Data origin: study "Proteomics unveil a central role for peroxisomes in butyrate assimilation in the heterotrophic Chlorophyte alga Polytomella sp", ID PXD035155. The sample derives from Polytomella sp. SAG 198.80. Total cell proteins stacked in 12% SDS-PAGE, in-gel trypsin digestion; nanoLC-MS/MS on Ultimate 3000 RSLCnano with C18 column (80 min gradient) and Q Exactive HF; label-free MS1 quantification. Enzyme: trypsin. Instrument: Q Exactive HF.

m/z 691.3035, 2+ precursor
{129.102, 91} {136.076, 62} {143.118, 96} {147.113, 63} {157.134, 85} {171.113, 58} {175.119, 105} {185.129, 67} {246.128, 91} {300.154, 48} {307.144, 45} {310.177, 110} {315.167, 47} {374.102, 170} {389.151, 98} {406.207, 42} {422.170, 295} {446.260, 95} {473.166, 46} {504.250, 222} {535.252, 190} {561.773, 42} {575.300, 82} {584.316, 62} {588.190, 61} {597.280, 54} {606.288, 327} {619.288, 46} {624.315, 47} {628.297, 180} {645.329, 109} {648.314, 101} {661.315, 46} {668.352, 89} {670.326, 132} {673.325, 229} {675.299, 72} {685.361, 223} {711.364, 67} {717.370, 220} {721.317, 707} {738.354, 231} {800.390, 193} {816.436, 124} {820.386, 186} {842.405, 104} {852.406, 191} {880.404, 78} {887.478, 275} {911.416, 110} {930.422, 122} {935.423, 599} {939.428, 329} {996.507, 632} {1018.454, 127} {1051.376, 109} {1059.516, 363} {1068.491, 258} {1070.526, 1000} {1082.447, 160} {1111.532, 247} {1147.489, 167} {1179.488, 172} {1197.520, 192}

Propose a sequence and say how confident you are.
AVEM(ox)DVDALC(cam)DK (prob. 99%)

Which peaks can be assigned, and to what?
721.317 (y6); 606.288 (y5); 422.170 (y3); 535.252 (y4); 820.386 (y7); 1147.489 (y10-CH4SO); 1082.447 (y9); 1018.454 (y9-CH4SO); 389.151 (internal-LC(cam)D); 143.118 (a2); 129.102 (y1-H2O); 147.113 (y1); 171.113 (b2); 300.154 (b3)
Probably co-isolated: ALEESNYELEGK, charge 2, m/z 691.33; its peaks: 185.129 (b2); 446.260 (y4); 575.300 (y5); 852.406 (y7); 1197.520 (y10)